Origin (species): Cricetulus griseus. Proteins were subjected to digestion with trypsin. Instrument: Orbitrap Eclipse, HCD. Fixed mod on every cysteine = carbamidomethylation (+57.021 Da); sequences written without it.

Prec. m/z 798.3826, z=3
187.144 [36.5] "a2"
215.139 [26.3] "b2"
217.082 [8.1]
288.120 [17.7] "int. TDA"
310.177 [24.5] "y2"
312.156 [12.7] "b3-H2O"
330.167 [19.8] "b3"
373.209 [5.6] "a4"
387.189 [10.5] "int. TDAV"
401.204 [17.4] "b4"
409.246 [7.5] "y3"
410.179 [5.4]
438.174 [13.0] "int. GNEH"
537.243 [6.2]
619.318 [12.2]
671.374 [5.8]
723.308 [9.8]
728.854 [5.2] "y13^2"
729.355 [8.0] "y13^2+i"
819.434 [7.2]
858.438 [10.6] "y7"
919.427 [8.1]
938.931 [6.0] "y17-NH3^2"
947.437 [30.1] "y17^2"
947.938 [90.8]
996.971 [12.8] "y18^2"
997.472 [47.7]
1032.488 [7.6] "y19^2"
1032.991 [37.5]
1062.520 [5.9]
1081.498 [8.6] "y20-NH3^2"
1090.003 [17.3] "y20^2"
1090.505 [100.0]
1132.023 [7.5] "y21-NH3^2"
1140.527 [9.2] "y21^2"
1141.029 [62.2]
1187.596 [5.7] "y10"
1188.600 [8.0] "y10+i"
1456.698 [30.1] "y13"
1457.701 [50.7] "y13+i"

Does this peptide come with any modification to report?
No, none.

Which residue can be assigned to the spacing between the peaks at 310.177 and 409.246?
The residue mass of valine (V) is 99.068, which matches the gap of 99.069.

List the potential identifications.
ITDAVGNEHPGDTEVTNSFVYK
How sure: 99%

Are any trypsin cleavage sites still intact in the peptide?
No.